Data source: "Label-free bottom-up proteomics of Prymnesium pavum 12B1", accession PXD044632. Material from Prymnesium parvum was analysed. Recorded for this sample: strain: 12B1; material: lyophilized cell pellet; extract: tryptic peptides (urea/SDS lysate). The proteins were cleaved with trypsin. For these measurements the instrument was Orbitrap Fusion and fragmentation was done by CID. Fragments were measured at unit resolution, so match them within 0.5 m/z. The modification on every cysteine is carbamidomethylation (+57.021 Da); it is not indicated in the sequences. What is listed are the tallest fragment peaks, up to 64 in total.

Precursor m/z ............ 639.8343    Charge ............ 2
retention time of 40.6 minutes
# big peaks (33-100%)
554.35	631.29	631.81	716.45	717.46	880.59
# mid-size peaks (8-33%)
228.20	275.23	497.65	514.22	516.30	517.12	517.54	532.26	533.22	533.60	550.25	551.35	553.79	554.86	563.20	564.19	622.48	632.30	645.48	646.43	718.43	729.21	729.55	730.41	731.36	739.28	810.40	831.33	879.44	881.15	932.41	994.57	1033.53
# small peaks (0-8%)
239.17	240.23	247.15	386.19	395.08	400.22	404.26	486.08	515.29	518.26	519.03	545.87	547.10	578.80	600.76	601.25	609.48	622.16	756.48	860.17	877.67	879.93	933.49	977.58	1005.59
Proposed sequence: GDLNYAEIQKK
How sure: 99%
Other contenders: none found
Modifications: none; Chemical formula: C56H91N15O19; Monoisotopic mass: 1277.6616 Da; Mass error: -5.9 ppm; Explained intensity: 30%; Backbone bonds with an ion: 6 of 10; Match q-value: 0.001; From protein: ADF-H domain-containing protein (AB1Y20_012498, A0AB34ILJ6); Protein positions: 137-147; Taxon: Prymnesium parvum; Observed mass: 1277.654 Da; Residues whose order the peaks leave open: G1-D2, L3-N4, I8-Q9
Assigned peaks: 631.29 = precursor-H2O++, 631.81 = precursor-NH3++, 716.45 = y6+, 516.30 = y4+, 879.44 = y7+, 275.23 = y2+, 563.20 = b5+, 553.79 = y9++, 645.48 = y5+, 400.22 = b4+, 386.19 = y3-NH3+